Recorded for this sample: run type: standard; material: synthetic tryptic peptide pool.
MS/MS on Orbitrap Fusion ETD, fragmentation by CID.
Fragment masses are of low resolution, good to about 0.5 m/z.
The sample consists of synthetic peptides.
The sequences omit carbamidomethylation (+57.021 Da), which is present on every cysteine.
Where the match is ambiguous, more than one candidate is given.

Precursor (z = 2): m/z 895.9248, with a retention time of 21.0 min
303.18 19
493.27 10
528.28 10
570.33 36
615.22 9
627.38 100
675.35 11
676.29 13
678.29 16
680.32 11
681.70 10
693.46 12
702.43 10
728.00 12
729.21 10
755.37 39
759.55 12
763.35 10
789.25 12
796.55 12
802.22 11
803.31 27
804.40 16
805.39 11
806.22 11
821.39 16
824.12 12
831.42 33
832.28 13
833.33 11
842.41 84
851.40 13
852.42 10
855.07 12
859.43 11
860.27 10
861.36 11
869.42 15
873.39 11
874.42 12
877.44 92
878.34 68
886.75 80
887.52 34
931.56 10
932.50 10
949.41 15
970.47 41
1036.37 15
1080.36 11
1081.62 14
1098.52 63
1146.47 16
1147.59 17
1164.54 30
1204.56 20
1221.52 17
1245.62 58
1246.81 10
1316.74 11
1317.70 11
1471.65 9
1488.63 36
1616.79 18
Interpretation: GSENSAFQQSQGPAVQR
Conf.: 0.99
Modified residues: none | Elemental formula: C73H115N25O28 | Precursor mass error: +0.4 ppm | Explained intensity: 61% | Bond coverage: 13 of 16 | Observed mass: 1789.835 Da | Peptide ends: one end was not made by the enzyme | Order not fixed by the main ion series: G1-S2, P13-V15
Labelled peaks: 303.18 y(2), 570.33 y(5), 627.38 y(6), 755.37 y(7), 842.41 y(8), 970.47 y(9), 1098.52 y(10), 1245.62 y(11), 1316.74 y(12), 702.43 y(13)^2, 759.55 y(14)^2, 824.12 y(15)^2, 821.39 b(8), 949.41 b(9), 1036.37 b(10), 1164.54 b(11), 1221.52 b(12), 1488.63 b(15), 1616.79 b(16), 528.28 b(6)-18, 675.35 b(7)-18, 676.29 b(7)-17, 803.31 b(8)-18, 1146.47 b(11)-18, 1204.56 b(12)-17, 1471.65 b(15)-17, 693.46 y(13)-18^2 or b(7), 886.75 prec-18^2, 804.40 b(8)-18+i, 1246.81 y(11)+i, 1317.70 y(12)+i